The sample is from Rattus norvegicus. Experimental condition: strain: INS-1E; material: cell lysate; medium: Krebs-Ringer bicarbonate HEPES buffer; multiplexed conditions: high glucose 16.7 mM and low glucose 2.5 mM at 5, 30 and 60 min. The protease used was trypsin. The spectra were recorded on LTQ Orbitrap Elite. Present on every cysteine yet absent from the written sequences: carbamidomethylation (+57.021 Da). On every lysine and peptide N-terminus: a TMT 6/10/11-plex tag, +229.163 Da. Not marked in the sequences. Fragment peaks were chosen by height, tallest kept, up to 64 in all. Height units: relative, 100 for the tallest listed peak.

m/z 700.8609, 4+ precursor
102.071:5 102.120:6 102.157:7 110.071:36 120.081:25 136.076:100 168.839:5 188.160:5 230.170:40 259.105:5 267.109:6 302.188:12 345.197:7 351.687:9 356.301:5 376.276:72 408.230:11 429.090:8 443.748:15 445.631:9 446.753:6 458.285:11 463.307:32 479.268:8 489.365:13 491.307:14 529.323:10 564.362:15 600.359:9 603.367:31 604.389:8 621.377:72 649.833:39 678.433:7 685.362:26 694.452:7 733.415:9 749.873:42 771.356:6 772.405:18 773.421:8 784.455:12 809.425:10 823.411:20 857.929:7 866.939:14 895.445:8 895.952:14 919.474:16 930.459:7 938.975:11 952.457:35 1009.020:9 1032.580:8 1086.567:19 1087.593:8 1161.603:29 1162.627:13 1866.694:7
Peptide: DIAAGDFIEHAEFSGNLYGTSK [very high]
Mods: only the fixed ones | Elemental formula: C120[13C]8H192N28[15N]2O40 | Monoisotopic mass: 2799.4121 Da | Error: +0.8 ppm | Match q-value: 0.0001 | Source protein: Guanylate kinase (Guk1, A6HEY0) | Taxon: Rattus norvegicus | Residues the ladder does not order: G5-D6, I8-E9
Peaks accounted for: {"110.071": "imm H", "120.081": "imm F", "136.076": "imm Y", "230.170": "intact tag", "259.105": "int(SGN)", "267.109": "int(EH)", "302.188": "y4-H2O++", "345.197": "b1+", "376.276": "y1+", "458.285": "b2+", "463.307": "y2+", "529.323": "b3+", "564.362": "y3+", "600.359": "b4+", "603.367": "y4-H2O+", "621.377": "y4+", "649.833": "b10++", "685.362": "b11++", "749.873": "b12++", "772.405": "b6+", "784.455": "y5+", "823.411": "b13++", "857.929": "b14-H2O++", "866.939": "b14++", "895.445": "b15++", "895.952": "b15++ iso1", "919.474": "b7+", "952.457": "b16++", "1161.603": "b9+"}